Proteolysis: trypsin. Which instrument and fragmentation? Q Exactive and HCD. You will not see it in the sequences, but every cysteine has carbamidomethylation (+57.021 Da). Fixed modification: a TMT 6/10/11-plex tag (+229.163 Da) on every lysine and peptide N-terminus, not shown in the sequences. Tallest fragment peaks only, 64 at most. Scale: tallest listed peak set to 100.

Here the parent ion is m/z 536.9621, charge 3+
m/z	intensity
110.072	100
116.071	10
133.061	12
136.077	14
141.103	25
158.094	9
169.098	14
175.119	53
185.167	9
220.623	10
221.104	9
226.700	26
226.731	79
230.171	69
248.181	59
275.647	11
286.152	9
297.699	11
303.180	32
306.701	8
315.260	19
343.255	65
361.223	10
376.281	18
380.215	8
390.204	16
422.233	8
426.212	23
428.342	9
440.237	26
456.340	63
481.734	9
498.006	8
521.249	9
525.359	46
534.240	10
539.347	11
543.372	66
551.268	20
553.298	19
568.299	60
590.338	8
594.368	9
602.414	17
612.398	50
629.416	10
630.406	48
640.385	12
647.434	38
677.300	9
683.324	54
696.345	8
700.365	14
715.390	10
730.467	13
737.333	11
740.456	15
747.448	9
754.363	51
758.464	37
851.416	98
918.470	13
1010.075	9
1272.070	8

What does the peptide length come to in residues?
It contains 12 residues.

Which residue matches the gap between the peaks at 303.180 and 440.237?
A gap of 137.057 fits histidine (H), residue mass 137.059.

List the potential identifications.
ILSSQPADQHQR (confidence 90%)

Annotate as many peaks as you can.
110.072 H immonium; 141.103 int. PA-CO; 158.094 y1-NH3; 169.098 int. PA; 175.119 y1; 220.623 y3++; 230.171 tag ion; 286.152 y2-NH3; 303.180 y2; 315.260 a1; 343.255 b1; 422.233 y3-H2O; 426.212 y7++; 428.342 a2; 440.237 y3; 456.340 b2; 525.359 b3-H2O; 543.372 b3; 551.268 y4-NH3; 568.299 y4; 602.414 a4; 612.398 b4-H2O; 630.406 b4; 677.300 int. PADQHQ; 683.324 y5; 730.467 a5; 737.333 y6-NH3; 740.456 b5-H2O; 754.363 y6; 758.464 b5; 851.416 y7

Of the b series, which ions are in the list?
b1, b2, b3, b4 and b5.